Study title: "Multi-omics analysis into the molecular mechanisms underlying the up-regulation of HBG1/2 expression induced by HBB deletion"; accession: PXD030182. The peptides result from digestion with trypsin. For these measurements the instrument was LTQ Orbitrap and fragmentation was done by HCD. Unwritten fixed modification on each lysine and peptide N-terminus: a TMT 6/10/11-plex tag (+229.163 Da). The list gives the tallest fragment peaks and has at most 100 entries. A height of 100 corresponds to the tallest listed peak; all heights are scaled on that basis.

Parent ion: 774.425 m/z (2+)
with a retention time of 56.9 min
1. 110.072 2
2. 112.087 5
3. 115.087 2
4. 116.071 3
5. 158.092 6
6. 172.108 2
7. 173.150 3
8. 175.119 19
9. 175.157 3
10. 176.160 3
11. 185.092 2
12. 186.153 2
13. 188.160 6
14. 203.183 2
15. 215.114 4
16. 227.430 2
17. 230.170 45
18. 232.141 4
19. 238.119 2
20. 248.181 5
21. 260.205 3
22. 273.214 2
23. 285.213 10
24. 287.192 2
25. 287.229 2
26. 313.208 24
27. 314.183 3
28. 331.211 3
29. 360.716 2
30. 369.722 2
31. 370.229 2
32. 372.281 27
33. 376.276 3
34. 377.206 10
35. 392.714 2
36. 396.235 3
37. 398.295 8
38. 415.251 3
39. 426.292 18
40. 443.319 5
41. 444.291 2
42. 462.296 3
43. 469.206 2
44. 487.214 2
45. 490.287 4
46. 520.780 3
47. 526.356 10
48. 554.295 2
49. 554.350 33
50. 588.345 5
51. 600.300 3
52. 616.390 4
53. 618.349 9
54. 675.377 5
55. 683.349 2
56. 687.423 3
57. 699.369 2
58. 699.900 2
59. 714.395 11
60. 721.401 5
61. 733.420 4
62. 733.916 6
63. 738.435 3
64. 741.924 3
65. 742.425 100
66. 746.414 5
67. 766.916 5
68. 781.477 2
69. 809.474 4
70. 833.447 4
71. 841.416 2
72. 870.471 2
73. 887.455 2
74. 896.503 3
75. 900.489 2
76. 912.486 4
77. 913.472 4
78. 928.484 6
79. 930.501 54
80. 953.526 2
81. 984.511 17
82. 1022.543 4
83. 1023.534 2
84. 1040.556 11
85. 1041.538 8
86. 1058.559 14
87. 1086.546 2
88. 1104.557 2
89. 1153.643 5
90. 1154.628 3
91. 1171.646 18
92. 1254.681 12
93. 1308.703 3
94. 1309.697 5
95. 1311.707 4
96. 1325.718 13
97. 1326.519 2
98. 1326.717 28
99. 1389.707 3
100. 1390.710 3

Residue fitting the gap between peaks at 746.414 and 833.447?
The difference is 87.033, which corresponds to serine (S), residue mass 87.032.

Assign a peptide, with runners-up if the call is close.
M[Oxidation]IQPSASGSLVGR (confidence 99%)

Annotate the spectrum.
ion	m/z
y1	175.119
y2	232.141
y3	331.211
y4	444.291
y6	588.345
y7	675.377
y8	746.414
y9	833.447
y10	930.501
y11	1058.559
y12	1171.646
b1	377.206
b2	490.287
b3	618.349
b9	1104.557
y1-NH3	158.092
y2-NH3	215.114
y3-NH3	314.183
y10-H2O	912.486
y10-NH3	913.472
y11-H2O	1040.556
y11-NH3	1041.538
y11-H2O++	520.780
y12-H2O	1153.643
y12-NH3	1154.628
b2-CH4SO	426.292
b3-CH4SO	554.350
b5-CH4SO	738.435
b6-CH4SO	809.474
b7-CH4SO	896.503
b8-CH4SO	953.526
b9-H2O	1086.546
a2	462.296
parent-CH4SO++	742.425
int(PSASGS)	487.214
imm R-NH3	112.087
intact tag	230.170

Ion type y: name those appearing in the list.
y1, y2, y3, y4, y6, y7, y8, y9, y10, y11 and y12.

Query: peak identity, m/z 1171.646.
The ion y12 accounts for m/z 1171.646: the last 12 residues (IQPSASGSLVGR), charge 1+.

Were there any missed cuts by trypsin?
No.